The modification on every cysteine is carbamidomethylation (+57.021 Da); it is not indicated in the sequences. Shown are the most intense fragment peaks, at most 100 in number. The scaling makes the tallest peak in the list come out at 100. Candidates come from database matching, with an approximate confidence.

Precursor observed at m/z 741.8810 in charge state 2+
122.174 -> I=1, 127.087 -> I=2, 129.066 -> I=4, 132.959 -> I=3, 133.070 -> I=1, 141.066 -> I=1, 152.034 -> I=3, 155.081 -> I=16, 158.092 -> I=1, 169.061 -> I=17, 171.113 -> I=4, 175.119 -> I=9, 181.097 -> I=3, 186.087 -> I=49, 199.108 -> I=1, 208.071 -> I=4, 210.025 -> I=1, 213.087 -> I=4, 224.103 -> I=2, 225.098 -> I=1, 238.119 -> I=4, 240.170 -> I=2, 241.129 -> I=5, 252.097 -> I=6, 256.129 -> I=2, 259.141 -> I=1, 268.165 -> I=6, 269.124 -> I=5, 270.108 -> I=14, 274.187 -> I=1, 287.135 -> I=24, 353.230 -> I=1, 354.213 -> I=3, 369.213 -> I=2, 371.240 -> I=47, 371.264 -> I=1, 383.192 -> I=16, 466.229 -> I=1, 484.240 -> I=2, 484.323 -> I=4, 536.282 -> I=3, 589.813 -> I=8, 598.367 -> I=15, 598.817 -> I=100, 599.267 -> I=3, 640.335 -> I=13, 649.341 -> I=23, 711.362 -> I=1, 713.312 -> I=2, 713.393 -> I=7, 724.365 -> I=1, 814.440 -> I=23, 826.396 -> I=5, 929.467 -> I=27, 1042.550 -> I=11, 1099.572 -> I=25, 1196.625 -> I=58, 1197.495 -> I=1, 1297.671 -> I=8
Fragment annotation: y1 +R = 175.119, y2 +V = 274.187, y3 +P = 371.240, y4 +I = 484.323, y5 +N = 598.367, y6 +D = 713.393, y7 +T = 814.440, y8 +D = 929.467, y9 +L = 1042.550, y10 +G = 1099.572, y11 +P = 1196.625, y11 2+ = 598.817, y12 +T = 1297.671, y12 2+ = 649.341, b2 +GQ = 186.087, b3 +T = 287.135, y3-H2O = 353.230, y3-NH3 = 354.213, y11-H2O 2+ = 589.813, y12-H2O 2+ = 640.335, b2-NH3 = 169.061, b3-H2O = 269.124, b3-NH3 = 270.108, b6-H2O = 536.282, a2 = 158.092, a3 = 259.141, int. PG-CO = 127.087, int. PG = 155.081, int. GL = 171.113, int. TP-H2O = 181.097, int. TP = 199.108, int. TPG-H2O = 238.119, int. TPG = 256.129, int. PGL = 268.165, int. TPGL = 369.213, int. PGLD = 383.192, int. PGLDT = 484.240, int. PGLDTD = 599.267
Best hit: GQTPGLDTDNIPVR
Certainty: 99%
Modified residues: none
Chemical formula: C62H103N19O23
Mass error: +0.0 ppm
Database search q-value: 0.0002
Neutral mass: 1481.747 Da

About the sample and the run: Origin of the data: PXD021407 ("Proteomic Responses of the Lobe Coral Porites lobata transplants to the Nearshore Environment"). Species sampled: Porites lobata. Sample conditions: material: coral fragment; extract: host S9 post-mitochondrial protein fraction, tryptic digest. The peptides result from digestion with trypsin. MS instrument: Q Exactive | fragmentation: HCD.